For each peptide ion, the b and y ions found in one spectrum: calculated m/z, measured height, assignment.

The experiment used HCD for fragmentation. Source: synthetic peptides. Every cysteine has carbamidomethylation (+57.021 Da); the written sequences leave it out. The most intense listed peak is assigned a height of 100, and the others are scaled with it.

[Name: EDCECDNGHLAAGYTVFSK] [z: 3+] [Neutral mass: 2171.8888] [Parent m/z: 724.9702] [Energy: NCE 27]
m/z,int,Ion
147.113,5,y_1
234.145,12,y_2
245.077,6,b_2
381.213,14,y_3
405.107,7,b_3
480.282,4,y_4
534.150,2,b_4
581.329,8,y_5
597.319,8,y_11(2+)
625.830,16,y_12(2+)
682.852,22,y_13(2+)
740.365,38,y_14(2+)
744.393,7,y_6
801.414,23,y_7
820.380,100,y_15(2+)
872.451,31,y_8
884.902,52,y_16(2+)
943.488,26,y_9
964.917,32,y_17(2+)
1022.430,8,y_18(2+)
1056.572,16,y_10
$$$$

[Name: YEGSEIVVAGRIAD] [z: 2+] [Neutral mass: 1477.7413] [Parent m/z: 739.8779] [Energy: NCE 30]
m/z,int,Ion
205.082,2,y_2
293.113,51,b_2
350.135,16,b_3
437.167,9,b_4
474.267,4,y_4
531.289,42,y_5
566.209,15,b_5
581.299,7,b_11(2+)
602.326,71,y_6
679.293,10,b_6
701.394,93,y_7
778.362,8,b_7
800.462,100,y_8
877.430,5,b_8
913.547,46,y_9
1042.589,18,y_10
1129.621,7,y_11
1161.590,4,b_11
1186.643,48,y_12
1315.685,7,y_13
$$$$

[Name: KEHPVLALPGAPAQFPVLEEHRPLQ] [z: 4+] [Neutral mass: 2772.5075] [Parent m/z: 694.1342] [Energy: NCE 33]
m/z,int,Ion
147.076,12,y_1
258.145,3,b_2
260.160,3,y_2
296.166,13,b_5(2+)
325.690,8,y_5(2+)
352.708,42,b_6(2+)
357.213,23,y_3
388.227,96,b_7(2+)
390.212,5,y_6(2+)
395.204,25,b_3
444.769,54,b_8(2+)
454.733,4,y_7(2+)
492.257,3,b_4
493.295,4,b_9(2+)
511.275,11,y_8(2+)
513.314,19,y_4
521.806,14,b_10(2+)
554.298,55,y_14(3+)
557.324,14,b_11(2+)
560.809,2,y_9(2+)
577.977,8,y_15(3+)
591.325,17,b_5
609.336,46,y_10(2+)
629.336,69,y_17(3+)
650.373,27,y_5
682.870,30,y_11(2+)
704.409,17,b_6
705.399,6,b_14(2+)
746.899,14,y_12(2+)
761.427,2,y_21(3+)
775.446,80,b_7
779.416,18,y_6
782.418,20,y_13(2+)
830.944,100,y_14(2+)
866.462,13,y_15(2+)
882.478,2,y_24(3+)
888.530,79,b_8
894.973,19,y_16(2+)
908.458,20,y_7
943.500,79,y_17(2+)
1021.543,16,y_8
1042.604,4,b_10
1113.641,10,b_11
1120.611,5,y_9
1217.664,41,y_10
1364.732,2,y_11
$$$$

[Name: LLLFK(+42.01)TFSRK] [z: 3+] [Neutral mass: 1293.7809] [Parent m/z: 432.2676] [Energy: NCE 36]
m/z,int,Ion
147.113,2,y_1
227.175,25,b_2
303.214,4,y_2
390.246,14,y_3
404.737,20,y_6(2+)
478.272,24,y_7(2+)
534.814,9,y_8(2+)
537.314,31,y_4
591.356,2,y_9(2+)
638.362,100,y_5
808.468,63,y_6
955.536,36,y_7
1068.620,3,y_8
$$$$

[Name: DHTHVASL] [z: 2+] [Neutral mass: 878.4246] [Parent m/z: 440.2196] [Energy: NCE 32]
m/z,int,Ion
110.071,7,immonium H
132.102,30,y_1
219.134,46,y_2
246.104,16,b_4(2+)
253.093,25,b_2
295.638,32,b_5(2+)
331.156,19,b_6(2+)
354.141,19,b_3
374.672,7,b_7(2+)
491.200,100,b_4
590.268,23,b_5
627.346,2,y_6
661.305,11,b_6
748.337,3,b_7
$$$$